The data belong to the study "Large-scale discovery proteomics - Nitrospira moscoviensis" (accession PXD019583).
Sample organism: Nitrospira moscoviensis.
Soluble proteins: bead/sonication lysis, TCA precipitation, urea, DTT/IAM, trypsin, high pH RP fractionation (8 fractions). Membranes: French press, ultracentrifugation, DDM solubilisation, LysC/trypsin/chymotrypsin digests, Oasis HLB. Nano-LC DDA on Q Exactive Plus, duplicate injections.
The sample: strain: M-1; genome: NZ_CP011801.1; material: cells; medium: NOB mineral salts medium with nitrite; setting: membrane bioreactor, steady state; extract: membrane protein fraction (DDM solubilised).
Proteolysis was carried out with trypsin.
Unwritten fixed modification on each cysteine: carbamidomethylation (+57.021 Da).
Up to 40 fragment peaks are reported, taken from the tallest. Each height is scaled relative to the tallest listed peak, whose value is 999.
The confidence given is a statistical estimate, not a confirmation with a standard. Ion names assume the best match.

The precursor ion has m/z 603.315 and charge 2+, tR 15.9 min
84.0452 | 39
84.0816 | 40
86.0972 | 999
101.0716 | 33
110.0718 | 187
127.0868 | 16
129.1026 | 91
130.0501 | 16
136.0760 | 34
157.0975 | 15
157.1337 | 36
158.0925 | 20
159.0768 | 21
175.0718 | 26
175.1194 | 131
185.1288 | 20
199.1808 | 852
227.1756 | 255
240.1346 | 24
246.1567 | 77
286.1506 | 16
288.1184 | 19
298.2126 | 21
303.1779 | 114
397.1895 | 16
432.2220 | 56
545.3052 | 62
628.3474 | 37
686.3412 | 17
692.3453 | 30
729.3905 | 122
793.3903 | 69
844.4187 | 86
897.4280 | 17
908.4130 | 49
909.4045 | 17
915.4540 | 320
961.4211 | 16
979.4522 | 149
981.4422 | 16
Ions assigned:
175.1194: y_1
303.1779: y_2
432.2220: y_3
545.3052: y_4
692.3453: y_5
793.3903: y_6
908.4130: y_7
979.4522: y_8
227.1756: b_2
298.2126: b_3
158.0925: y_1-NH3
286.1506: y_2-NH3
729.3905: y_6-CH4SO
844.4187: y_7-CH4SO
915.4540: y_8-CH4SO
199.1808: a_2
157.1337: internal IA-CO
185.1288: internal IA
288.1184: internal ADT
84.0452: immonium E-H2O
86.0972: immonium L/I
101.0716: immonium Q
Proposed peptide: LIADTM(ox)IEQR (prob. 99%)
Elemental formula: C50H88N14O18S; Backbone bonds with an ion: 8 of 9; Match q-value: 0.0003; Protein: Lipoprotein (NITMOv2_0584, A0A0K2G7W4); Position in protein: 197-206